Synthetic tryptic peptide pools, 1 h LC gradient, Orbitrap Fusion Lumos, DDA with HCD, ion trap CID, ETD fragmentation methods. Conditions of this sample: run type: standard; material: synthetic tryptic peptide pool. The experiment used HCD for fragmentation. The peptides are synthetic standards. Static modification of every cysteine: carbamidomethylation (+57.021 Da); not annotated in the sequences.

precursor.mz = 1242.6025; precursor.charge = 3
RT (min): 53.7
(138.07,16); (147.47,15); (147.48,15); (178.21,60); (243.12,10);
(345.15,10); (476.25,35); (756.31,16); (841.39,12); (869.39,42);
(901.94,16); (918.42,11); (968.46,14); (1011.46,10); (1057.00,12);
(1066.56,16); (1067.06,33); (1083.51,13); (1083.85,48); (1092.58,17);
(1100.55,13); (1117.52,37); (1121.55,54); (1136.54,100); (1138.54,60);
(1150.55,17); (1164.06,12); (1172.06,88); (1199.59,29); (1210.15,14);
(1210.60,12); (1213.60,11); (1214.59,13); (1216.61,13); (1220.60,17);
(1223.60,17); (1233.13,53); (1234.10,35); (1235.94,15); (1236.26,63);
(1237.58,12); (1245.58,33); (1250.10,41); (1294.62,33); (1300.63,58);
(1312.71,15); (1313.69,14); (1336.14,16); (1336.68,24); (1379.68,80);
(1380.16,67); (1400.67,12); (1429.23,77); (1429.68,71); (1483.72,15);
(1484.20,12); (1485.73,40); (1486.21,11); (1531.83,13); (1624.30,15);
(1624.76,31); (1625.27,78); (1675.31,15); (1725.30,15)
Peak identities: 901.94 is y17^2 | 1121.55 is y21^2 | 1172.06 is y22^2 | 1250.10 is y24^2 | 1300.63 is y25^2 | 1336.14 is y26^2 | 1379.68 is y27^2 | 1429.23 is y28^2 | 1485.73 is y29^2 | 1725.30 is y33^2 | 1150.55 is y33^3 | 756.31 is b6 | 869.39 is b7 | 968.46 is b8 | 841.39 is a7 | 1486.21 is y29^2 13C
Candidates, best first:
* IYGCDFIVSATGVTPNVEPFLHGNSFDLGEDGGLK - good, 90%
Elemental formula: C167H249N41O54S
Calculated mass: 3724.7719 Da
Precursor mass error: +3.7 ppm
Bond coverage: 10 of 34